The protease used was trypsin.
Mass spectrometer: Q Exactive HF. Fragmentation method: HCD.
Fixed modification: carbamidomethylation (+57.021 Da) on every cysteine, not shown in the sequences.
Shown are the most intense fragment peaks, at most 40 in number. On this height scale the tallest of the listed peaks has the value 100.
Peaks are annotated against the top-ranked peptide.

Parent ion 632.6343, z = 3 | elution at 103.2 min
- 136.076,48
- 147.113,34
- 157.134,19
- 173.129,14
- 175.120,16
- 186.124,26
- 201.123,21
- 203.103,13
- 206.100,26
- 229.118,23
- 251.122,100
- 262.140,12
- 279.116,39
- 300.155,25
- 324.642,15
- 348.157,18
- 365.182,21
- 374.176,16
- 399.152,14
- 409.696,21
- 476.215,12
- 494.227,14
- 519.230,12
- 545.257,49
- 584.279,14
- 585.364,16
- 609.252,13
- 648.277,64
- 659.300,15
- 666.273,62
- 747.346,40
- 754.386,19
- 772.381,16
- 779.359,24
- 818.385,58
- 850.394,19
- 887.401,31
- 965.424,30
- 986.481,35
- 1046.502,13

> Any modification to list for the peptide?
Yes, namely oxidation on M2 and dioxidation on W15.

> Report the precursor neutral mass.
A neutral mass of 1894.881 Da follows from (m/z − 1.00728) × 3.

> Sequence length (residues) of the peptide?
16 residues.

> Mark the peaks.
m/z 147.113: y1 +K
m/z 365.182: y2 +W(diox)
m/z 494.227: y3 +E
m/z 609.252: y4 +D
m/z 666.273: y5 +G
m/z 779.359: y6 +L
m/z 850.394: y7 +A
m/z 965.424: y8 +D
m/z 519.230: b4
m/z 648.277: b5 +E
m/z 324.642: b5^2
m/z 747.346: b6 +V
m/z 374.176: b6^2
m/z 818.385: b7 +A
m/z 409.696: b7^2
m/z 1046.502: b9 +ID
m/z 348.157: y2-NH3
m/z 476.215: y3-H2O
m/z 584.279: b5-CH4SO
m/z 754.386: b7-CH4SO
m/z 201.123: internal EV-CO
m/z 229.118: internal EV
m/z 300.155: internal EVA

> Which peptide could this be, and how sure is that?
RM(ox)SQEVAIDALGDEW(diox)K
Match probability: 0.90

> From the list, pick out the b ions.
b4, b5, b6, b7 and b9.